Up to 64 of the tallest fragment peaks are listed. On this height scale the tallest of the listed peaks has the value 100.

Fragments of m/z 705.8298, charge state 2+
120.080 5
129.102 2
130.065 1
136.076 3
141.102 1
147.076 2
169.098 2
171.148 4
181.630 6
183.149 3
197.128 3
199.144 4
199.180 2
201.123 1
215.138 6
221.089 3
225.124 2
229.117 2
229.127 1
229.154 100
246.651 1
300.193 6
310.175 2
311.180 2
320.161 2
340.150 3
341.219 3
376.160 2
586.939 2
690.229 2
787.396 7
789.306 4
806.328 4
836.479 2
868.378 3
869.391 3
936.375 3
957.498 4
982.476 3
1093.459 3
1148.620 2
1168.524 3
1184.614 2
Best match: YGVEENNFGTAPL (fair, 75%)
Neutral mass: 1409.645 Da
Peak identities:
ion	m/z
Imm-F	120.080
Imm-Y	136.076
AP-28 internal	141.102
AP internal	169.098
VE-28 internal	201.123
b2	221.089
VE internal	229.117
y2	229.154
y3	300.193
b3	320.161
NNF internal	376.160
b7-17	789.306
b7	806.328
b8-17	936.375
b10-18	1093.459

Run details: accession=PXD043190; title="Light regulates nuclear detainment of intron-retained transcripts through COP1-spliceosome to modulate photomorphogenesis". Species of origin: Arabidopsis thaliana. Enzyme: trypsin. Instrument: Orbitrap Fusion (fragmentation by HCD).